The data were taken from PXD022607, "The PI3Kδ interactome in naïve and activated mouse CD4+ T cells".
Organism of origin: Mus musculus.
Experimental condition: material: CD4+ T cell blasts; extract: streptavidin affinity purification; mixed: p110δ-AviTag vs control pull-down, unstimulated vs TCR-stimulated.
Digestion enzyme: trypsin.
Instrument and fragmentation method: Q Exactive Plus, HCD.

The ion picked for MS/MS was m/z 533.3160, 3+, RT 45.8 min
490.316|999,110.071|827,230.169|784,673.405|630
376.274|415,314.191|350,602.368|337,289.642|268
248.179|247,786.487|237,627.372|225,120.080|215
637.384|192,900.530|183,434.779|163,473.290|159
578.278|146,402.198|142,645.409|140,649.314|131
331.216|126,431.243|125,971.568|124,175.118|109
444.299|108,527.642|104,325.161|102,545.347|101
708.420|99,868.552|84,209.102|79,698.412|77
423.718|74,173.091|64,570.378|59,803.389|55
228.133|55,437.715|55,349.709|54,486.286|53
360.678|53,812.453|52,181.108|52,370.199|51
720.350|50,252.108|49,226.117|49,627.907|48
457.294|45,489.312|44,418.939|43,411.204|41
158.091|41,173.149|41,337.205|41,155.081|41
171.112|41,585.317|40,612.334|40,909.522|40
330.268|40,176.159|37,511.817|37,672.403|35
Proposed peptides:
1. (+229.16)-TLTGALNAHNK(+229.16) - 99%
Theoretical neutral mass: 1596.9353 Da
Error: -5.7 ppm
Intensity explained: 66%
Backbone bonds with an ion: 10 of 10
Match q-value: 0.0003
Precursor neutral mass: 1596.926 Da
Peak identities:
H immonium: 110.071
internal-AH-CO: 181.108
internal-AH: 209.102
internal-LN: 228.133
cleaved tag: 230.169
internal-HN: 252.108
y3++: 314.191
b1: 331.216
y4++: 349.709
y1: 376.274
b2: 444.299
y2-NH3: 473.290
y2: 490.316
p-NH3+++: 527.642
b3: 545.347
b4: 602.368
y3: 627.372
a5: 645.409
b5: 673.405
y4: 698.412
b6: 786.487
y5: 812.453
b7: 900.530
b8: 971.568